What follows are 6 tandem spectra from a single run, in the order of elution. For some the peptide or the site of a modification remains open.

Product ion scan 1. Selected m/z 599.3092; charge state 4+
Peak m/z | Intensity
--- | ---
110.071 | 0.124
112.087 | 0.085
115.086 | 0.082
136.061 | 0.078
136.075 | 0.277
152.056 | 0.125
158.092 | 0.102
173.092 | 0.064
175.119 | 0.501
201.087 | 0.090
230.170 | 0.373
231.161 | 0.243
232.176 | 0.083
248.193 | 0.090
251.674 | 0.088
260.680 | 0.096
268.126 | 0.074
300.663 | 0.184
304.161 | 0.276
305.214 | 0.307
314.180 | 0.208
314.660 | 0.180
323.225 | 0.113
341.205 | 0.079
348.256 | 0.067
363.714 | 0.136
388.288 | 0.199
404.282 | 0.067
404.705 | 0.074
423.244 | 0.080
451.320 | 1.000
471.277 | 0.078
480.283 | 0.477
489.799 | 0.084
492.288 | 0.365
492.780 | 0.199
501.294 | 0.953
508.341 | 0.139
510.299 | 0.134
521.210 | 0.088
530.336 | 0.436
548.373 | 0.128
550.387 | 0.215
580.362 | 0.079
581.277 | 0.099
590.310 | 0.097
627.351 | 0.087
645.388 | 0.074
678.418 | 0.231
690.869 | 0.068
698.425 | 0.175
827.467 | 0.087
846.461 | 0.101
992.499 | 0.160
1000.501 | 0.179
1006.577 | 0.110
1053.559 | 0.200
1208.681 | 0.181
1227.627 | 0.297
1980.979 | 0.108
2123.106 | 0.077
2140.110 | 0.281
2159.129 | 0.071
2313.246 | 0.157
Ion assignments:
| m/z | ion |
|---|---|
| 112.087 | Imm-R-NH3 |
| 158.092 | y1-NH3 |
| 175.119 | y1 |
| 231.161 | b1 2+ |
| 304.161 | y2 |
| 305.214 | intact tag |
| 314.660 | b2 2+ |
| 404.705 | b4-H2O 2+ |
| 489.799 | y5 2+ |
| 530.336 | b2-H3PO4 |
| 690.869 | y9 2+ |
| 1208.681 | y7 |
Putative peptide: [+304.2071]-RS[+79.9663]PTSTGDTELK[+304.2071]EER
Estimated probability: 95%
Calculated mass: 2393.2085 Da
Mass error: -0.3 ppm
Species: Mus musculus
Observed mass: 2393.208 Da

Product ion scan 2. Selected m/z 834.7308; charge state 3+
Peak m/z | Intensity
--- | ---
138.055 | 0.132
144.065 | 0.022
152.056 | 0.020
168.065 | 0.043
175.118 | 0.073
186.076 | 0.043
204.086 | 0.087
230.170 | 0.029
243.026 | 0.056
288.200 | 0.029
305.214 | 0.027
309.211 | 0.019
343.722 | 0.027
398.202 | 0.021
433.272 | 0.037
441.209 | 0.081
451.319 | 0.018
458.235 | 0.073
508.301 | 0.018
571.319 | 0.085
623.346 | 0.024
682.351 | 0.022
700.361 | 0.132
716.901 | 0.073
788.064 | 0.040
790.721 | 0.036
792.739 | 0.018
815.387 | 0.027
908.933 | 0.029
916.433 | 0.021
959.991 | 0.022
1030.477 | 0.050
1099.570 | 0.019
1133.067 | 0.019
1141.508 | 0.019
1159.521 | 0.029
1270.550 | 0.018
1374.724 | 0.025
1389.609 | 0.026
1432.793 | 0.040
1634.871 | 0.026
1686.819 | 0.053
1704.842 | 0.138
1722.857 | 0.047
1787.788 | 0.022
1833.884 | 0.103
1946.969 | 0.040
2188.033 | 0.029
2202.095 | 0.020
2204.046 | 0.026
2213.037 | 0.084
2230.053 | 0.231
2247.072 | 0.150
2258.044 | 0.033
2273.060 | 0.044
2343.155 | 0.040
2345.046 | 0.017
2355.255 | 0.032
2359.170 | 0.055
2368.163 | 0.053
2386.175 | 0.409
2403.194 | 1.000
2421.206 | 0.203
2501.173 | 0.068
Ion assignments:
| m/z | ion |
|---|---|
| 175.118 | y1 |
| 305.214 | intact tag |
| 309.211 | b2 2+ |
| 343.722 | b3-H3PO4 2+ |
| 441.209 | y4-NH3 |
| 458.235 | y4 |
| 508.301 | b6-H3PO4 2+ |
| 571.319 | y5 |
| 623.346 | b8-H3PO4 2+ |
| 682.351 | y6-H2O |
| 700.361 | y6 |
| 815.387 | y7 |
| 916.433 | y8 |
| 1030.477 | y9 |
| 1141.508 | y10-H2O |
| 1159.521 | y10 |
| 1270.550 | y11-H2O |
| 1374.724 | b9-H3PO4 |
| 1389.609 | y12 |
| 1704.842 | b12-H3PO4 |
| 1787.788 | y16-H3PO4 |
| 1833.884 | b13-H3PO4 |
| 1946.969 | b14-H3PO4 |
Putative peptide: [+304.2071]-RRS[+79.9663]ISETEENTDELPGER
Estimated probability: 90%
Other possibilities: [+304.2071]-RRSIS[+79.9663]ETEENTDELPGER 10%
Too few site-determining ions to place the modification firmly.
Calculated mass: 2501.1720 Da
Mass error: -0.6 ppm
Species: Mus musculus
Observed mass: 2501.171 Da

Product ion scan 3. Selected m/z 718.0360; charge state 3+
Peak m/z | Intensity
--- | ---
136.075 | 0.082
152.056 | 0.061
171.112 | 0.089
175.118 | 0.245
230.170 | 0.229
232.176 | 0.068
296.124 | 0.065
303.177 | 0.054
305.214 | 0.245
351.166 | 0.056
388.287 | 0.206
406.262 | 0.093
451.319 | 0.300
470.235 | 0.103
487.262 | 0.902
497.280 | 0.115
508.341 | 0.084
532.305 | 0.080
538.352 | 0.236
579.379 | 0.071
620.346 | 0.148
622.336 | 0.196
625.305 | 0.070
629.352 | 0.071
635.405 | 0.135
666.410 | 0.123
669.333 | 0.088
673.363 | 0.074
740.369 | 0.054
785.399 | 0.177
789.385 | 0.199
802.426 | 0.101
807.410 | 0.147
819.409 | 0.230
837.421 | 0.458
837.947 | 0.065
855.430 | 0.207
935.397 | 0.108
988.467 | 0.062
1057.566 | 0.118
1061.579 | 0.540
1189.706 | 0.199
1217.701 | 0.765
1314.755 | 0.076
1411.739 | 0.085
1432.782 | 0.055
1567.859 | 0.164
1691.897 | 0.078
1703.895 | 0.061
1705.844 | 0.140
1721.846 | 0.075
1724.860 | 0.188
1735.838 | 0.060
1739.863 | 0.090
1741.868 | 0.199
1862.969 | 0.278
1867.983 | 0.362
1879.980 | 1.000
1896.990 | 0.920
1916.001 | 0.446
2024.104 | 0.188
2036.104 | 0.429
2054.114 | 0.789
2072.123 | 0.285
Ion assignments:
| m/z | ion |
|---|---|
| 136.075 | Imm-Y |
| 175.118 | y1 |
| 303.177 | y2 |
| 305.214 | intact tag |
| 406.262 | b1 |
| 470.235 | y4-NH3 |
| 487.262 | y4 |
| 622.336 | b3 |
| 740.369 | y7-H3PO4 |
| 785.399 | b4 |
| 837.421 | y8-H3PO4 |
| 935.397 | y8 |
| 1189.706 | a5 |
| 1217.701 | b5 |
| 1314.755 | b6 |
| 1432.782 | y10-H3PO4 |
| 1567.859 | b9-H3PO4 |
Putative peptide: [+304.2071]-TSEYK[+304.2071]PPSS[+79.9663]PSQR
Estimated probability: 80%
Other possibilities: [+304.2071]-TSEYK[+304.2071]PPS[+79.9663]SPSQR 20%
Too few site-determining ions to place the modification firmly.
Species: Mus musculus
Observed mass: 2151.086 Da

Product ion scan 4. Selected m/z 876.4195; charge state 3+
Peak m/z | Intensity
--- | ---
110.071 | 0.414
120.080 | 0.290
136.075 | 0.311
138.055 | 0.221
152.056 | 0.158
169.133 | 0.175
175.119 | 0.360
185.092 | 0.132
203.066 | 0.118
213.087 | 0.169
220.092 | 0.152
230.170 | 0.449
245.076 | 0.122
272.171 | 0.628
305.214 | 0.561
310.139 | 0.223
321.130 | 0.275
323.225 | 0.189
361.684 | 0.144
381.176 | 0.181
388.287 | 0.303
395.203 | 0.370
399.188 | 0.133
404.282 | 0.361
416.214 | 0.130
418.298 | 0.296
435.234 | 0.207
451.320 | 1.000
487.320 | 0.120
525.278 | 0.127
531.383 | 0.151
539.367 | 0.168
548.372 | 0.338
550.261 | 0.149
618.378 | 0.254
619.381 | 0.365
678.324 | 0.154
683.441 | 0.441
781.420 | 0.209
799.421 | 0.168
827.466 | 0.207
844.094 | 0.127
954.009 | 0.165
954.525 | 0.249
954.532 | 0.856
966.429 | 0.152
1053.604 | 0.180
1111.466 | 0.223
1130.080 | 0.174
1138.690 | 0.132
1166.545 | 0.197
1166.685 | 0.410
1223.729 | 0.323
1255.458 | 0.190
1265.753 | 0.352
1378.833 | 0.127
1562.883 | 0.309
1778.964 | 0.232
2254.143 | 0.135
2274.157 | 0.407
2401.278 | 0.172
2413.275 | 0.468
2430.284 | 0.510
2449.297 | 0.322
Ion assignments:
| m/z | ion |
|---|---|
| 175.119 | y1 |
| 272.171 | y2 |
| 305.214 | intact tag |
| 399.188 | SPDV internal |
| 525.278 | y5-H3PO4 |
| 954.009 | b15-H3PO4 2+ |
| 954.532 | b6 |
| 1053.604 | b7 |
| 1138.690 | a8 |
| 1166.685 | b8 |
| 1265.753 | b9 |
| 1378.833 | b10 |
| 1562.883 | b12-H3PO4 |
| 1778.964 | b14-H3PO4 |
Putative peptide: [+304.2071]-RPPSPDVIVLS[+79.9663]DSEQPSS[+79.9663]PR
Estimated probability: 50%
Other possibilities: [+304.2071]-RPPSPDVIVLSDS[+79.9663]EQPSS[+79.9663]PR 35%; [+304.2071]-RPPSPDVIVLS[+79.9663]DSEQPS[+79.9663]SPR 5%
Too few site-determining ions to place the modification firmly.
Species: Mus musculus
Observed mass: 2626.237 Da

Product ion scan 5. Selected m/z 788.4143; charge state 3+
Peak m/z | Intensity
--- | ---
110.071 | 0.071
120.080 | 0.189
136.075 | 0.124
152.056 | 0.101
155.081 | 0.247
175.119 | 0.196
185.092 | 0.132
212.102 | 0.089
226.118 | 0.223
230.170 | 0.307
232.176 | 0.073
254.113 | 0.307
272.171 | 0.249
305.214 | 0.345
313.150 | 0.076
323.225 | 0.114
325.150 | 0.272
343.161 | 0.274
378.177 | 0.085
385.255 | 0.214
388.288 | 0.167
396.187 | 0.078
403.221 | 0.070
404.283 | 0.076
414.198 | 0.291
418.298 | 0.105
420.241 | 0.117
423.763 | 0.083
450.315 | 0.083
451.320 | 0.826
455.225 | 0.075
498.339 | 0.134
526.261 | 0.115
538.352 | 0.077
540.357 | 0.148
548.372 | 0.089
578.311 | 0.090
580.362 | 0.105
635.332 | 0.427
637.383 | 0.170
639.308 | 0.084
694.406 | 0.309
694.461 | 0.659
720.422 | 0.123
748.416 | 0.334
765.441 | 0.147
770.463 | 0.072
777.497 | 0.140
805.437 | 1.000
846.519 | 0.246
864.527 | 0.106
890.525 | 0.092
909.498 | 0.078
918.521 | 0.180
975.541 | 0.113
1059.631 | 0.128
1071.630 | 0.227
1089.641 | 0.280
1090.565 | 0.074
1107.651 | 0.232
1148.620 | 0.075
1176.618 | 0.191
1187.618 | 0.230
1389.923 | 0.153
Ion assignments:
| m/z | ion |
|---|---|
| 175.119 | y1 |
| 226.118 | PGA internal |
| 272.171 | y2 |
| 305.214 | intact tag |
| 313.150 | SPGA internal |
| 385.255 | y3 |
| 420.241 | b1 |
| 498.339 | y4 |
| 578.311 | b3 |
| 635.332 | b4 |
| 694.461 | y6 |
| 720.422 | a5 |
| 748.416 | b5 |
| 777.497 | y7-H3PO4 |
| 805.437 | b6 |
| 864.527 | y8-H3PO4 |
| 890.525 | a7 |
| 918.521 | b7 |
| 975.541 | b8 |
| 1089.641 | y11-H3PO4 |
| 1090.565 | y10 |
| 1148.620 | a11 |
| 1176.618 | b11 |
| 1187.618 | y11 |
Putative peptide: [+304.2071]-DGTGLGLGGGSPGAST[+79.9663]PVLLPR
Estimated probability: 95%
Other possibilities: [+304.2071]-DGTGLGLGGGSPGAS[+79.9663]TPVLLPR 5%
Too few site-determining ions to place the modification firmly.
Calculated mass: 2362.2218 Da
Mass error: -0.3 ppm
Species: Mus musculus
Observed mass: 2362.221 Da

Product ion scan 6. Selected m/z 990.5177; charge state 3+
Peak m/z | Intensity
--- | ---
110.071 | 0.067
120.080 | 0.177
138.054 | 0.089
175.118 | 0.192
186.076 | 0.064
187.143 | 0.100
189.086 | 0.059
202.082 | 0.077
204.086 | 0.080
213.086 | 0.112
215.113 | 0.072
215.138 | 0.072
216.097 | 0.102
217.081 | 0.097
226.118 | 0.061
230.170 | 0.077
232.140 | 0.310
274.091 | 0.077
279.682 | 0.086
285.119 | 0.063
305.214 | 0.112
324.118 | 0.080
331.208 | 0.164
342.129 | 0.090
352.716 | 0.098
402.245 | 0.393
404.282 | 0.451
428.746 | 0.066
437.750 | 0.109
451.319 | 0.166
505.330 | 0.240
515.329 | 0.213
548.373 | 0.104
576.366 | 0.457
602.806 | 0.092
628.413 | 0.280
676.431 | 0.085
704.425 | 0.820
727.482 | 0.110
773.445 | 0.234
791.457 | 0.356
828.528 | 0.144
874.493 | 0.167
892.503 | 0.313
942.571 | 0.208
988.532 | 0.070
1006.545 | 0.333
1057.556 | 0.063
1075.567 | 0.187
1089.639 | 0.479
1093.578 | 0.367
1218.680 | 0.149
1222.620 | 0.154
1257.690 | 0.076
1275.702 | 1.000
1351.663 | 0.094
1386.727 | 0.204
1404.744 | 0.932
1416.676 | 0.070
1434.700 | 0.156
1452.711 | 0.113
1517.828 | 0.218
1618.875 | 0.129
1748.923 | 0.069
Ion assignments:
| m/z | ion |
|---|---|
| 120.080 | Imm-F |
| 175.118 | y1 |
| 187.143 | TI-CO internal |
| 189.086 | ST internal |
| 202.082 | NS internal |
| 215.113 | y2-NH3 |
| 215.138 | TI internal |
| 216.097 | QS internal |
| 217.081 | SE internal |
| 232.140 | y2 |
| 305.214 | intact tag |
| 331.208 | y3 |
| 402.245 | y4 |
| 404.282 | b1 |
| 505.330 | b2 |
| 515.329 | y5 |
| 548.373 | a3 |
| 576.366 | b3 |
| 628.413 | y6 |
| 676.431 | a4 |
| 704.425 | b4 |
| 727.482 | y7 |
| 773.445 | b5-H2O |
| 791.457 | b5 |
| 828.528 | y8 |
| 874.493 | b6-H2O |
| 892.503 | b6 |
| 942.571 | y9 |
| 988.532 | b7-H2O |
| 1006.545 | b7 |
| 1075.567 | b8-H2O |
| 1089.639 | y10 |
| 1093.578 | b8 |
| 1218.680 | y11 |
| 1222.620 | b9 |
| 1257.690 | y12-H2O |
| 1275.702 | y12 |
| 1351.663 | b10 |
| 1386.727 | y13-H2O |
| 1404.744 | y13 |
| 1434.700 | b11-H2O |
| 1452.711 | b11 |
| 1517.828 | y14 |
| 1618.875 | y15 |
Putative peptide: [+304.2071]-VTAQSTNSEETIEGEFNTVLLAVGR
Estimated probability: 99%
Calculated mass: 2968.5314 Da
Mass error: -0.0 ppm
Species: Mus musculus
Observed mass: 2968.531 Da

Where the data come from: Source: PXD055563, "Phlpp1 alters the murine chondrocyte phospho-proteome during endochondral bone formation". The biological material was derived from Mus musculus. Sample details: material: chondrocytes; extract: phosphopeptide enriched (Fe-NTA); fraction: 11. The peptides result from digestion with trypsin. Which instrument? Orbitrap Fusion Lumos.